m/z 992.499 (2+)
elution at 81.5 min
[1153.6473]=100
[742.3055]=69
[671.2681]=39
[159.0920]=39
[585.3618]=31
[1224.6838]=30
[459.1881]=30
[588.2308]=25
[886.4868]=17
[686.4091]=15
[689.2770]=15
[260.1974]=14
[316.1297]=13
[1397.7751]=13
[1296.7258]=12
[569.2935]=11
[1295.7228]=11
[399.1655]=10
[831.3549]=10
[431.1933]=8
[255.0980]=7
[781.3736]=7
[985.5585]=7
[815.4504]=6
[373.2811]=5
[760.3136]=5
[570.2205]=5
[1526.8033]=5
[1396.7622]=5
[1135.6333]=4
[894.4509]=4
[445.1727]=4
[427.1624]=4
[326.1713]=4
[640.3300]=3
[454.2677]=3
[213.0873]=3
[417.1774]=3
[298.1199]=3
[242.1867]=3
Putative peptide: [Acetyl]-TEWETAAPAVAETPDIKL
Estimated probability: 99%
Monoisotopic mass: 1982.9837 Da; Cleavages seen: 12 of 17; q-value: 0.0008; Stretches of unproven order: T1-W3, P8-A9, P14-D15, K17-L18
Ions assigned: 159.0920: Imm-W | 213.0873: int. PD | 242.1867: y2-H2O | 255.0980: b2-H2O | 260.1974: y2 | 298.1199: int. EW-H2O | 316.1297: int. EW | 326.1713: int. PDI | 373.2811: y3 | 399.1655: int. WET-H2O | 417.1774: int. WET | 427.1624: int. EWE-H2O | 431.1933: a3 | 445.1727: int. EWE | 454.2677: int. PDIK | 459.1881: b3 | 569.2935: int. PAVAET | 570.2205: b4-H2O | 585.3618: y5 | 588.2308: b4 | 671.2681: b5-H2O | 686.4091: y6 | 689.2770: b5 | 742.3055: b6-H2O | 760.3136: b6 | 815.4504: y7 | 831.3549: b7 | 886.4868: y8 | 985.5585: y9 | 1135.6333: y11-H2O | 1153.6473: y11 | 1224.6838: y12 | 1295.7228: y13 | 1296.7258: y13 13C | 1396.7622: y14

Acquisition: The sample comes from Homo sapiens. Was there a digestion step? No, the peptides were measured without protease treatment. Instrument: Q Exactive HF.